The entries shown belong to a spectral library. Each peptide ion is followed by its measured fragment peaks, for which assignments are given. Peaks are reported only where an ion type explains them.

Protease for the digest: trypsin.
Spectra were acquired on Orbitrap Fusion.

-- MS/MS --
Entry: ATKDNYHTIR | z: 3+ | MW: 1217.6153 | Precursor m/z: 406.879
Ion m/z	relative abundance	label
112.086	5	immonium R-NH3
136.075	33	immonium Y
145.097	39	a2
155.082	6	b2-H2O
173.092	21	b2
175.118	58	y1
212.139	7	internal TK-H2O
230.077	14	internal DN
230.150	12	internal TK
244.129	7	internal KD
254.653	16	y4-H2O^2
263.658	27	y4^2
288.203	21	y2
345.186	12	y5^2
349.516	7	y8^3
371.239	5	y3-H2O
383.200	35	y9^3
389.251	100	y3
400.875	19	prec-H2O^3
401.204	6	prec-NH3^3
402.213	16	y6^2
416.216	9	b4
450.721	28	y7-H2O^2
451.215	15	y7-NH3^2
459.726	77	y7^2
508.297	15	y4-H2O
514.768	23	y8-H2O^2
515.263	29	y8-NH3^2
523.773	95	y8^2
526.310	76	y4
565.292	17	y9-H2O^2
574.297	35	y9^2
689.376	26	y5
803.417	38	y6
918.442	64	y7
ID confidence: confident

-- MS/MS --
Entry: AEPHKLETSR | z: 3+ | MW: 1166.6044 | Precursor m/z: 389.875
Ion m/z	relative abundance	label
110.071	34	immonium H
158.092	4	y1-NH3
173.092	69	a2
175.119	18	y1
183.075	8	b2-H2O
201.087	17	b2
207.123	10	internal PH-CO
235.119	47	internal PH
262.153	5	y2
266.162	11	internal HK
323.182	50	y8^3
363.201	19	y3
367.214	18	y6^2
426.736	5	y7-H2O^2
435.744	100	y7^2
474.230	5	y4-H2O
475.264	7	y8-H2O^2
475.763	8	y8-NH3^2
484.271	60	y8^2
492.241	18	y4
539.783	12	y9-H2O^2
540.279	23	y9-NH3^2
605.327	51	y5
733.421	83	y6
870.478	8	y7
ID confidence: confident

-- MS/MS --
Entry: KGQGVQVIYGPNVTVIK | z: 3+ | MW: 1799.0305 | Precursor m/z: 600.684
Ion m/z	relative abundance	label
147.112	7	y1
183.112	6	internal VT-H2O
201.123	20	internal VT
249.159	7	internal IY-CO
260.195	6	y2
277.153	4	internal IY
299.668	10	b6^2
311.170	3	internal PNV
349.203	9	b7^2
385.742	24	y7^2
405.743	4	b8^2
412.220	5	internal PNVT
414.253	6	y8^2
460.314	10	y4
470.271	17	b5
495.785	6	y9^2
559.385	4	y5
581.296	6	b6-NH3
598.331	40	b6
669.408	5	a7
673.422	7	y6
680.374	6	b7-NH3
697.399	100	b7
770.477	35	y7
810.484	45	b8
827.496	59	y8
973.544	8	b9
990.559	89	y9
1030.573	6	b10
1103.635	9	y10
ID confidence: confident

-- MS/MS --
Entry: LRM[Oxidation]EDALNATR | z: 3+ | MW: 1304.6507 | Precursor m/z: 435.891
Ion m/z	relative abundance	label
157.133	19	internal AL-CO
158.092	5	y1-NH3
175.118	17	y1
185.128	3	internal AL
186.086	2	internal NA
200.139	4	internal LN-CO
228.133	2	internal LN
231.127	2	y4^2
253.165	3	b2-NH3
259.140	5	y2-NH3
270.193	3	b2
273.639	2	b4^2
276.166	10	y2
279.156	2	y5-NH3^2
330.179	2	y3-NH3
331.152	12	b5^2
347.203	24	y3
357.664	2	b6-H2O^2
366.670	4	b6^2
417.224	3	b3
443.233	2	y4-H2O
444.219	19	y4-NH3
461.246	100	y4
482.268	2	b4-CH4SO
546.270	6	b4
548.214	2	internal RM[Oxidation]ED
574.330	17	y5
597.298	17	b5-CH4SO
643.289	3	b5-H2O
645.361	11	y6
661.297	39	b5
668.336	18	b6-CH4SO
704.335	4	a6
714.325	3	b6-H2O
732.333	72	b6
781.418	3	b7-CH4SO
817.417	2	a7
845.417	8	b7
ID confidence: confident

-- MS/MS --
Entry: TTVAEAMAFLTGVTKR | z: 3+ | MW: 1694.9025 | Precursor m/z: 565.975
Ion m/z	relative abundance	label
141.065	3	internal TG-H2O
143.117	6	internal VA-CO
157.096	18	internal GV
159.075	4	internal TG
171.111	10	internal VA
173.091	5	internal AE-CO
173.127	9	internal TV-CO
175.106	41	a2
175.120	4	y1
183.076	2	internal AE-H2O
185.091	33	b2-H2O
191.117	2	internal AF-CO
201.086	15	internal AE
201.122	5	internal TV
203.085	4	internal AM
203.101	40	b2
219.111	2	internal AF
261.160	2	internal FL
272.123	20	internal AEA
274.121	4	internal AMA
280.679	2	y5^2
284.159	31	b3-H2O
300.154	8	internal VAE
302.168	6	b3
303.211	2	y2
314.113	3	internal EAM-H2O
331.202	7	y6^2
332.125	3	internal EAM
350.149	2	internal MAF
371.191	7	internal VAEA
373.205	3	b4
387.743	3	y7^2
403.164	6	internal AEAM
404.260	11	y3
452.270	2	y8-H2O^2
461.277	8	y8^2
496.798	12	y9^2
503.329	4	y4
555.270	2	b6-H2O
560.349	37	y5
562.318	16	y10^2
589.326	3	y11-NH3^2
597.835	37	y11^2
653.353	10	y12-H2O^2
661.397	65	y6
662.363	50	y12^2
688.871	5	y13-H2O^2
689.361	3	y13-NH3^2
697.876	100	y13^2
738.402	4	y14-H2O^2
747.409	88	y14^2
757.349	2	b8-H2O
774.481	50	y7
797.931	11	y15^2
921.548	62	y8
992.585	59	y9
1123.625	20	y10
1194.662	10	y11
ID confidence: confident